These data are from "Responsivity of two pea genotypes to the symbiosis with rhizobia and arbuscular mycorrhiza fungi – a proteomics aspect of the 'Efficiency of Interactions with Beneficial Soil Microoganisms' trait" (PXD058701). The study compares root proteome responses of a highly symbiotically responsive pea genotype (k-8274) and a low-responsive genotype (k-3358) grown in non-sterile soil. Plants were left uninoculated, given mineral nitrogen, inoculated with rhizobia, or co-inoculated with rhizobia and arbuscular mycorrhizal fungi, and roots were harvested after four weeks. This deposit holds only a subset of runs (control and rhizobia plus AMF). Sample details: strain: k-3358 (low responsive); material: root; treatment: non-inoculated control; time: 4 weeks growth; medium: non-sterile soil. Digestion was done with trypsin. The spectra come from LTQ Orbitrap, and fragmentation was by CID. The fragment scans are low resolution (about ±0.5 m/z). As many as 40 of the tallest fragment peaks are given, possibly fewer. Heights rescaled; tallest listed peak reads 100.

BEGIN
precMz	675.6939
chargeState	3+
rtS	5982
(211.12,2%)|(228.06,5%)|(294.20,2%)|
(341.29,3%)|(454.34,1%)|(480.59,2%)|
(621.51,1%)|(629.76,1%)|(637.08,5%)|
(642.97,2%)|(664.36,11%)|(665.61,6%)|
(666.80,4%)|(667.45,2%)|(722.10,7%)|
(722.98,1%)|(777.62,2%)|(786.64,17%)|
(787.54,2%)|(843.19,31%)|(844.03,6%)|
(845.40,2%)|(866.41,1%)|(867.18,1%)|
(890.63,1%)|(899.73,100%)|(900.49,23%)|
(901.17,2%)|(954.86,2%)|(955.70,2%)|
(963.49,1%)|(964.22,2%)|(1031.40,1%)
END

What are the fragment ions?
y16++ at 899.73; y15++ at 843.19; y14++ at 786.64; y13++ at 722.10; y12++ at 665.61; b2 at 228.06; b3 at 341.29

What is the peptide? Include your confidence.
VQLLEIAQVADEHVGEFK
Confidence: 0.99

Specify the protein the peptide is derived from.
UTP--glucose-1-phosphate uridylyltransferase (KIW84_021447, A0A9D4Y9Y0, Pisum sativum), residues 269 to 286.